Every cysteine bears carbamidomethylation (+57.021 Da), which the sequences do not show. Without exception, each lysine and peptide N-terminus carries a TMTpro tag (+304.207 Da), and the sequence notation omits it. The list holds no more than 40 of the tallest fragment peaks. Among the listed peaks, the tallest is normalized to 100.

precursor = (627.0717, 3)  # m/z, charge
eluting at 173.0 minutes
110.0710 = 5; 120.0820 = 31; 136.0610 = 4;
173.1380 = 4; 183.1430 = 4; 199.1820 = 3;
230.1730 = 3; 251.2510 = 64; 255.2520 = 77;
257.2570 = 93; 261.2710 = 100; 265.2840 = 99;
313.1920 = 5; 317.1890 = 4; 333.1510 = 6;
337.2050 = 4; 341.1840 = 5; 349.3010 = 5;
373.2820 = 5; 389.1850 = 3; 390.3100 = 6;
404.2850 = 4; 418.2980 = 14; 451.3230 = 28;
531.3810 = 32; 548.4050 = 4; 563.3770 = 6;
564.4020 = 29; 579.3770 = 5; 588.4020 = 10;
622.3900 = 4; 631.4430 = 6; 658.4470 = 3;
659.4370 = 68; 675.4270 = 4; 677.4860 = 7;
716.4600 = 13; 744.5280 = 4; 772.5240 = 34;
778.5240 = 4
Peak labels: 451.3230 [y1+], 564.4020 [y2+], 677.4860 [y3+], 418.2980 [b1+], 531.3810 [b2+], 659.4370 [b3+], 772.5240 [b4+], 631.4430 [a3+], 744.5280 [a4+]
Sequences that fit:
#1 LLQIIDTTLLK, probability 0.99
Elemental formula: C75[13C]14H157N15[15N]4O23
Monoisotopic mass: 1878.2051 Da
Explained intensity: 27%
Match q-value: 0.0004
Precursor neutral mass: 1878.193 Da

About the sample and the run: The sample under study is from Cricetulus griseus. Sample conditions: run type: fraction series; strain: CHO-K1 GS; material: cells; extract: tryptic peptides, high pH reversed-phase fraction; fraction: fraction 4. Digestion protease: trypsin. For these measurements the instrument was timsTOF Pro.